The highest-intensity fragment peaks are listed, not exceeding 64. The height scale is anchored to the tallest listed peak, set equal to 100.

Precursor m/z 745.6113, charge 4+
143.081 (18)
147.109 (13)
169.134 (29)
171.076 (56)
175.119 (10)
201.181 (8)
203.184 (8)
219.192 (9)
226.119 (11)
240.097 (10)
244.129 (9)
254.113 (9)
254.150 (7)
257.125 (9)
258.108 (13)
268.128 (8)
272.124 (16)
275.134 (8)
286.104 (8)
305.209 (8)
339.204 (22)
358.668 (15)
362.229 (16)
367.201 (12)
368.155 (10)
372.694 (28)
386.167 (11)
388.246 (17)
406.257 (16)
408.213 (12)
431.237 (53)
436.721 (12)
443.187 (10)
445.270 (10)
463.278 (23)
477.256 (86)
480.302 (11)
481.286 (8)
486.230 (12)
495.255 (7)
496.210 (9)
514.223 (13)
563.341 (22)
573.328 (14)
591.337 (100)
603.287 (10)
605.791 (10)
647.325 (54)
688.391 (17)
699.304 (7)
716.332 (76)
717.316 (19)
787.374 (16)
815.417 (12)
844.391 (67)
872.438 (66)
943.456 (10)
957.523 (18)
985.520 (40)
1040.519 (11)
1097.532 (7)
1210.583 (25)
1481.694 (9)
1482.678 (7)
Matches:
#1 [iTRAQ8plex]-GDP[Oxidation]GPAGLP[Oxidation]GSQGAP[Oxidation]GTP[Oxidation]GPVGAP[Oxidation]GDAGQR (more likely than not, 75%)
#2 something else (less likely, 25%)
Assigned peaks:
477.256	b2+
716.332	y7+
844.391	y9+
872.438	b7+
171.076	int(P[Oxidation]G)
647.325	b4+
431.237	y4+
985.520	b8+
1210.583	y13+
339.204	int(PAGL)
957.523	a8+
143.081	int(P[Oxidation]G-CO)
787.374	y8+
272.124	int(P[Oxidation]GT)
362.229	b1+
358.668	y7++
514.223	int(P[Oxidation]GSQGA)
258.108	int(P[Oxidation]GS)
815.417	b6+
386.167	int(P[Oxidation]GSQ)
226.119	int(GPA)
1040.519	y11+
175.119	y1+
603.287	y6+
240.097	int(P[Oxidation]GS-H2O)
943.456	y10+
443.187	int(P[Oxidation]GSQG)
605.791	y13++
257.125	int(QGA)
1481.694	y16+
254.113	int(P[Oxidation]GT-H2O)
268.128	int(P[Oxidation]GP)
286.104	int(DP[Oxidation]G)
699.304	y7-NH3+
1097.532	y12+
495.255	int(P[Oxidation]GPVGA)
254.150	int(GPV)

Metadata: Biological source: Capra hircus. Sample details: strain: Anhui white goat; material: ovary; itraq mix: prepubertal and pubertal ovaries. The proteins had been digested by trypsin. Acquired on Q Exactive HF.